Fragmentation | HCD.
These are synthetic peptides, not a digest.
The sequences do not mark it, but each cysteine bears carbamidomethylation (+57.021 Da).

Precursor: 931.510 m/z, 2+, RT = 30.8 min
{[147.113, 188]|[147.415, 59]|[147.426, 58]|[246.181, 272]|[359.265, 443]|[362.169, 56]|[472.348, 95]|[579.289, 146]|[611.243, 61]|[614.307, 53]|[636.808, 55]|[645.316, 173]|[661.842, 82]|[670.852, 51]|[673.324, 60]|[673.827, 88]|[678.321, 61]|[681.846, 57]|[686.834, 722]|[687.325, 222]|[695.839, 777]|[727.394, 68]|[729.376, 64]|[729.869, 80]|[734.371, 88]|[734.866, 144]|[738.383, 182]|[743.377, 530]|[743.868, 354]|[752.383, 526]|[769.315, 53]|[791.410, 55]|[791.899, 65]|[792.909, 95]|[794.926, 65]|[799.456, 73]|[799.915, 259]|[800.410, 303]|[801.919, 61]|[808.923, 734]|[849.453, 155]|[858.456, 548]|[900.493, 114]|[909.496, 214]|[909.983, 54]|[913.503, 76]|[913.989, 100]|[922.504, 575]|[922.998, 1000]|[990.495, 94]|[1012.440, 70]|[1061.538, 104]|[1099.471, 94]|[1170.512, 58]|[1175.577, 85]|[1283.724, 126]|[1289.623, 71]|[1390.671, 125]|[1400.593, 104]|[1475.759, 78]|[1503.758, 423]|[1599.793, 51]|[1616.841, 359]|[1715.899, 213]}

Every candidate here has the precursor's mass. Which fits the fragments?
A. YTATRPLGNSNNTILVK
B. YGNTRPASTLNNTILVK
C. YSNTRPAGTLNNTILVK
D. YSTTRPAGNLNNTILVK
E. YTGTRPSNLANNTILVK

E, YTGTRPSNLANNTILVK. Matching the b and y ions to the spectrum gives 17 for A, 16 for B, 16 for C, 16 for D and 20 for E.

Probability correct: 99%
Annotated peaks:
mz,ion
147.113,y1
246.181,y2
359.265,y3
472.348,y4
579.289,b5
636.808,b12-17(2+)
645.316,b12(2+)
686.834,b13-18(2+)
687.325,b13-17(2+)
695.839,b13(2+)
743.377,b14-18(2+)
743.868,b14-17(2+)
752.383,b14(2+)
799.456,y15(2+)
799.915,b15-18(2+)
800.410,b15-17(2+)
808.923,b15(2+)
849.453,b16-18(2+)
858.456,b16(2+)
922.504,parent-18(2+)
922.998,parent-17(2+)
990.495,b9
1061.538,b10
1175.577,b11
1283.724,y12
1289.623,b12
1390.671,b13
1475.759,a14
1503.758,b14
1616.841,b15
1715.899,b16